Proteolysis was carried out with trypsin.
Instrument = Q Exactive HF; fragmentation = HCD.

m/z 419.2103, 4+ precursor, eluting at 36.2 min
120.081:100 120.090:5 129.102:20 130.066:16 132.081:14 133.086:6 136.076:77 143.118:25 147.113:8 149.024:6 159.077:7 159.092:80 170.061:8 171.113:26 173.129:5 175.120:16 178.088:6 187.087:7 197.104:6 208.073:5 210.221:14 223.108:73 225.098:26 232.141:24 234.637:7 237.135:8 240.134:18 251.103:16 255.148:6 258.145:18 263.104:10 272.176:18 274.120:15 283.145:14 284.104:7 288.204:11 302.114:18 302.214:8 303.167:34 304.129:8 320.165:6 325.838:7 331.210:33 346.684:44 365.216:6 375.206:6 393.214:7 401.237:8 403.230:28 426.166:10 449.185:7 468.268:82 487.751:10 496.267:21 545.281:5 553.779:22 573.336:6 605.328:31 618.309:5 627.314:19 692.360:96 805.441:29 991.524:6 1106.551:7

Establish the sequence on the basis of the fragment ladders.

For the precursor at m/z 419.2103 in charge state 4+, the neutral mass is 1672.812 Da.

y series, C-terminal end first, starting from the mass of water plus a proton (19.018):
y1 175.120: +156.102 = R
y2 232.141: +57.021 = G
y3 331.210: +99.069 = V
y4 468.268: +137.058 = H
y5 605.328: +137.060 = H
y6 692.360: +87.032 = S
y7 805.441: +113.081 = L/I
y8 991.524: +186.083 = W
y9 1106.551: +115.027 = D
MH+ minus the last y ion: 567.27 = a stretch that the mass alone does not identify

b series (read from the N-terminus; start 1.007, a proton):
b2 171.113: +170.106 = a gap, perhaps A + V, or G + L/I
b3 258.145: +87.032 = S

Across the two ladders, b 258.145 to the complement of y 1106.551: 310.13 = a gap, perhaps F + Y

Putting the steps together: <170.106>S<310.13>DWLSHHVGR. This is not a full sequence. Each L may be isoleucine.

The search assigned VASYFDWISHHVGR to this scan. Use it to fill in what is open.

170.106 Da is VA, whose residues add up to 170.106.
310.13 Da is YF, whose residues add up to 310.132.
The peptide's calculated mass is 1672.811 Da.

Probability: 0.99
What each peak is: 175.120 -> y1, 232.141 -> y2, 331.210 -> y3, 468.268 -> y4, 234.637 -> y4++, 605.328 -> y5, 303.167 -> y5++, 692.360 -> y6, 346.684 -> y6++, 805.441 -> y7, 403.230 -> y7++, 991.524 -> y8, 496.267 -> y8++, 1106.551 -> y9, 553.779 -> y9++, 627.314 -> y10++, 171.113 -> b2, 258.145 -> b3, 487.751 -> y8-NH3++, 618.309 -> y10-H2O++, 240.134 -> b3-H2O, 143.118 -> a2, 159.077 -> int. AS, 197.104 -> int. SH-CO, 223.108 -> int. SY-CO, 225.098 -> int. SH, 237.135 -> int. HV, 251.103 -> int. SY, 263.104 -> int. FD, 274.120 -> int. DW-CO, 302.114 -> int. DW, 426.166 -> int. YFD, 449.185 -> int. FDW, 120.081 -> F immonium, 136.076 -> Y immonium, 159.092 -> W immonium